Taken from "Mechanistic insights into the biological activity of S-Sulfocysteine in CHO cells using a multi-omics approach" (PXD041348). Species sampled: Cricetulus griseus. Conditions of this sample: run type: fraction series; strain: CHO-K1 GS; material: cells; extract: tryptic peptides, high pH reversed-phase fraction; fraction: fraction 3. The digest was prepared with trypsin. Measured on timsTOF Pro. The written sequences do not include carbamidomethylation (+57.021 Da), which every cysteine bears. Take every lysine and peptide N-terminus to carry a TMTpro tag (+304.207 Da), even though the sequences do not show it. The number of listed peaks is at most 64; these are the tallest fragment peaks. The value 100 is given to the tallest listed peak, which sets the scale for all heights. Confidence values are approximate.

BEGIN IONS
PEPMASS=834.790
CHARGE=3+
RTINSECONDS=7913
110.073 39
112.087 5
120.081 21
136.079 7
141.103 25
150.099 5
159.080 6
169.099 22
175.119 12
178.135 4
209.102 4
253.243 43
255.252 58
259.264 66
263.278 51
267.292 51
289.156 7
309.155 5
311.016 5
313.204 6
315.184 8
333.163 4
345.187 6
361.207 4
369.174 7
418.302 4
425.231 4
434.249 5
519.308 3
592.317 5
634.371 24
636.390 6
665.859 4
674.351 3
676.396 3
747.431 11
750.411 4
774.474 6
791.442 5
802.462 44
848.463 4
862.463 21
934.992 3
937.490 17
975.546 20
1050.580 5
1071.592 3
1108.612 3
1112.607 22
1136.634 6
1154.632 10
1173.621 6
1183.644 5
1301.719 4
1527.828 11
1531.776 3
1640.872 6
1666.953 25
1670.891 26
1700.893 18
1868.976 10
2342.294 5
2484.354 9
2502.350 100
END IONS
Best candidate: LTDPAPATTFAHLDATTVLSR [very strong, 99%]
PTMs: only the fixed ones; Chemical formula: C105[13C]7H181N27[15N]2O35; Calculated mass: 2501.3450 Da; Matched intensity: 43%; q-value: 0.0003; Measured neutral mass: 2501.348 Da; Specificity: one end was not made by the enzyme; Order taken from the database: T2-D3, P4-A5, P6-T8, T16-S20
Marked peaks: 175.119 is y1, 676.396 is y6, 747.431 is y7, 862.463 is y8, 975.546 is y9, 1112.607 is y10, 1183.644 is y11, 592.317 is y11^2+, 665.859 is y12^2+, 1700.893 is y16, 1868.976 is y18, 934.992 is y18^2+, 418.302 is b1, 634.371 is b3, 802.462 is b5, 1071.592 is b8, 1527.828 is b12, 1640.872 is b13, 1154.632 is b9-H2O, 1301.719 is b10-H2O, 2502.350 is parent, 110.073 is Imm-H, 112.087 is Imm-R-NH3, 120.081 is Imm-F